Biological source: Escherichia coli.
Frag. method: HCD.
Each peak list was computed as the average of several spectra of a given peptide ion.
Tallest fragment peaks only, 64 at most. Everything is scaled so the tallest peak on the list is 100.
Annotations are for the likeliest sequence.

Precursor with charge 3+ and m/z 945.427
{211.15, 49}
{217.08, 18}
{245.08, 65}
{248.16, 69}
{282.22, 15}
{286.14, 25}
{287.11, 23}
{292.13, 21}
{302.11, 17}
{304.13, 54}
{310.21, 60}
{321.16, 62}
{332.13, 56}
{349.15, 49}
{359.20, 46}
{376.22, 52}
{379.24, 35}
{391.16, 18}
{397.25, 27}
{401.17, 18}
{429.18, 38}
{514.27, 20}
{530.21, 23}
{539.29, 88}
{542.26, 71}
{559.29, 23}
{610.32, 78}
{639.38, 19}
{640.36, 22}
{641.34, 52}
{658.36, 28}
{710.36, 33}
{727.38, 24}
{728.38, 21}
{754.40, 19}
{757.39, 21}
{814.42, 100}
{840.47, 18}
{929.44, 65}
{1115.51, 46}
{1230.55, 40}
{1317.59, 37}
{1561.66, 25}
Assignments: 248.16 is y2, 376.22 is y3, 539.29 is y4, 610.32 is y5, 757.39 is y6, 814.42 is y7, 929.44 is y8, 1115.51 is y9, 1230.55 is y10, 1317.59 is y11, 1561.66 is y13, 359.20 is y3-NH3, 332.13 is b2-H2O, 429.18 is b3-H2O, 542.26 is b4-H2O, 641.34 is b5-H2O, 211.15 is int PI, 217.08 is int ES, 245.08 is int ED, 286.14 is int DGL, 292.13 is int YQ, 310.21 is int PIV, 391.16 is int DGFA, 397.25 is int PIVS, 401.17 is int DGLD, 639.38 is int PIVSIE
Rank 1: (cm)-QYPIVSIEDGLDESDWDGFAYQTK
Estimated confidence: 90%
Mods: carboxymethylation on the N-terminus
Molecular formula: C127H180N28O46
Explained intensity: 71%
Cleavages seen: 11 of 23
Taxon: Escherichia coli